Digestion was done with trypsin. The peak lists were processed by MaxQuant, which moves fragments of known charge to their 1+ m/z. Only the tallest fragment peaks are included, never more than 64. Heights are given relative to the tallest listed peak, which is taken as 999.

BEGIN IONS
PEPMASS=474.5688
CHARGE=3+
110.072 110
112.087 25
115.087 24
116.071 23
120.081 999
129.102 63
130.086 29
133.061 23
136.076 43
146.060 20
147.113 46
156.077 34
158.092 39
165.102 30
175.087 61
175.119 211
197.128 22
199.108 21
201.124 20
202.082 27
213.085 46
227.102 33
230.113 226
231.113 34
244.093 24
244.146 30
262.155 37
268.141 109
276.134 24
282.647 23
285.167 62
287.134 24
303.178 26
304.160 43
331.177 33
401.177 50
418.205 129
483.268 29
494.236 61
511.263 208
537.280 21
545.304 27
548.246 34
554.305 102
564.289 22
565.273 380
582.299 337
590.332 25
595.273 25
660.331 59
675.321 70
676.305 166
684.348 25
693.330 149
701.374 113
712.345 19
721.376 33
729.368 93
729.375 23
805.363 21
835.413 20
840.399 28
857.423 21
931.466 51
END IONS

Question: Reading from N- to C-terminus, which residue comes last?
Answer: Arginine, i.e. R.

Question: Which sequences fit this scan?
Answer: QRPEAFQFNER (prob. 0.99)

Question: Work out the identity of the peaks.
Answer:
  112.087 imm(R-NH3)
  120.081 imm(F)
  158.092 y1-NH3+
  175.119 y1+
  199.108 internal PE-CO
  227.102 internal PE
  244.093 internal NE
  268.141 b2-NH3+
  276.134 internal FQ
  282.647 b5-H2O++
  285.167 b2+
  287.134 y2-NH3+
  304.160 y2+
  401.177 y3-NH3+
  418.205 y3+
  483.268 a4+
  494.236 b4-NH3+
  511.263 b4+
  548.246 y4-NH3+
  554.305 a5+
  564.289 b5-H2O+
  565.273 y4+
  582.299 b5+
  675.321 y5-H2O+
  676.305 y5-NH3+
  693.330 y5+
  701.374 a6+
  712.345 b6-NH3+
  729.368 b6+
  840.399 y6+
  857.423 b7+

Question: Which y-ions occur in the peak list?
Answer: y1, y2, y3, y4, y5 and y6.

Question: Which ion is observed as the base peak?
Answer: The peak at m/z 120.081 is assigned to imm(F), which represents the immonium ion of phenylalanine.

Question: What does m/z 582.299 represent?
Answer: m/z 582.299 represents b5+, namely the first 5 residues (QRPEA), charge 1+.

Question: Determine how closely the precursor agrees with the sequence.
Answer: The computed m/z is 474.5689; the error is therefore -0.1 ppm.